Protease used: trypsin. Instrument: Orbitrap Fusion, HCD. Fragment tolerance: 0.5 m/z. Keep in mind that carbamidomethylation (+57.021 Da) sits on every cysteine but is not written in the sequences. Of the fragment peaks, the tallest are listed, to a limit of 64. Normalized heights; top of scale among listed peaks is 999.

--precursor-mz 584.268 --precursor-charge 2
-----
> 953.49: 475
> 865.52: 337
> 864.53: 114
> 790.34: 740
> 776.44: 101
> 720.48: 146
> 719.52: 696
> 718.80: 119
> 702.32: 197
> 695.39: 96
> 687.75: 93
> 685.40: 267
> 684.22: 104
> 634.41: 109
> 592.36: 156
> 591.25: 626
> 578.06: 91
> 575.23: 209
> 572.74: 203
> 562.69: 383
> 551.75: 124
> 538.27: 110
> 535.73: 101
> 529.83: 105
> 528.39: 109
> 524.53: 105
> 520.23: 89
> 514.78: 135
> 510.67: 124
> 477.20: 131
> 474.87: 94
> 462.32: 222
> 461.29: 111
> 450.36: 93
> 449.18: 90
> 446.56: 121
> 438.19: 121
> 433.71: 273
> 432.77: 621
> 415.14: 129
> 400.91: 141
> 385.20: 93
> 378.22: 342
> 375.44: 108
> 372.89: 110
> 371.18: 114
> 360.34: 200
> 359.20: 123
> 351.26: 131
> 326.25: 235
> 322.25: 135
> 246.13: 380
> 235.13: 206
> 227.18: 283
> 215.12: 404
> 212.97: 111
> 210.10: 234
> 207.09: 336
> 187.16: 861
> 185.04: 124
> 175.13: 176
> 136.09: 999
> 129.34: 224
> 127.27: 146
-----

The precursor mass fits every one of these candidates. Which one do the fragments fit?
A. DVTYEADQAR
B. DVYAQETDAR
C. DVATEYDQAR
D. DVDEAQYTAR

Candidate B.

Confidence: 99%
Fragment assignments:
ion	m/z
immonium Y	136.09
y1	175.13
a2	187.16
b2	215.12
y2	246.13
y6++ or b3-H2O	360.34
b3	378.22
b4	449.18
y4	462.32
y8++	477.20
p-H2O++	575.23
y5	591.25
y5 iso1	592.36
y6-NH3	702.32
y6	719.52
y6 iso1	720.48
y7	790.34
y8	953.49